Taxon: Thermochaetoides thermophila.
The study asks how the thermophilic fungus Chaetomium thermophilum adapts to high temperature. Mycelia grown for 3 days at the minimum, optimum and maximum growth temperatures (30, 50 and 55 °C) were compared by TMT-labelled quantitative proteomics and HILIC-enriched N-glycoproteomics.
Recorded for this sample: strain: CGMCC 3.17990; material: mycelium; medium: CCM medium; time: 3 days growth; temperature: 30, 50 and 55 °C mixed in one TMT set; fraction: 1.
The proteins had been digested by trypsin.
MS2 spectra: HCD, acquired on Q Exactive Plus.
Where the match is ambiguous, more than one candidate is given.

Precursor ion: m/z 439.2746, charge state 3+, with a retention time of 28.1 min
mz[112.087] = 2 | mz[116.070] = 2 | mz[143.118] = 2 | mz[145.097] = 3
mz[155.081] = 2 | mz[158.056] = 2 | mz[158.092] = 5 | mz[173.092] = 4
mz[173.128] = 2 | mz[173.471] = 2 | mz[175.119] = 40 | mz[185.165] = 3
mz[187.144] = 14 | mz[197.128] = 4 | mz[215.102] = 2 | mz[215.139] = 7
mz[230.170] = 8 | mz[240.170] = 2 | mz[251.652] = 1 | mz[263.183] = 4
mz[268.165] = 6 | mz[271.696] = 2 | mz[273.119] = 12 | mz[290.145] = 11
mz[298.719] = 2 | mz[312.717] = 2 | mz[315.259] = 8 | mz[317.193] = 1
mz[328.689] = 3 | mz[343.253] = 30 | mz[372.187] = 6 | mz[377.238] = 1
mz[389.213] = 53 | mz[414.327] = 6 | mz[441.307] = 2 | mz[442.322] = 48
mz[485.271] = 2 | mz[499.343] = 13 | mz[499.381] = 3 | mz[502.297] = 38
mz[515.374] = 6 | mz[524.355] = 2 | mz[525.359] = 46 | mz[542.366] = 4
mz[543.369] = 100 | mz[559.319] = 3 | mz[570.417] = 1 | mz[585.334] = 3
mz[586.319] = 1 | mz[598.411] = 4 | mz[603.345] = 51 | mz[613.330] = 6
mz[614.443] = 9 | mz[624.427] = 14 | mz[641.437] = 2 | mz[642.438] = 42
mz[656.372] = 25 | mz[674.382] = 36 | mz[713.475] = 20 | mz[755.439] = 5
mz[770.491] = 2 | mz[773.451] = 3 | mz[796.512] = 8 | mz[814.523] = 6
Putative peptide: [+229.1629]-LVTVATLVDR (99%)
Modifications: a TMT 6/10/11-plex tag on the N-terminus
Chemical formula: C56[13C]4H107N14[15N]O17
Matched intensity: 90%
Backbone bonds with an ion: 9 of 9
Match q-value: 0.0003
Residues whose order the peaks leave open: none
Peak annotations:
- y1, 175.12
- y2, 290.15
- y3, 389.21
- y4, 502.30
- y4^2+, 251.65
- y5, 603.35
- y6, 674.38
- y7, 773.45
- b1, 343.25
- b2, 442.32
- b3, 543.37
- b4, 642.44
- b5, 713.48
- b6, 814.52
- y1-NH3, 158.09
- y2-NH3, 273.12
- y3-NH3, 372.19
- y4-NH3, 485.27
- y5-H2O, 585.33
- y5-NH3, 586.32
- y6-H2O, 656.37
- y6-H2O^2+, 328.69
- y7-H2O, 755.44
- b3-H2O, 525.36
- b4-H2O, 624.43
- b6-H2O, 796.51
- a1, 315.26
- a2, 414.33
- a3, 515.37
- a4, 614.44
- internal AT-CO, 145.10
- internal AT-H2O, 155.08
- internal AT, 173.09
- internal TL-CO, 187.14
- internal TL-H2O, 197.13
- internal VD, 215.10
- internal TL, 215.14
- immonium R-NH3, 112.09
- intact tag, 230.17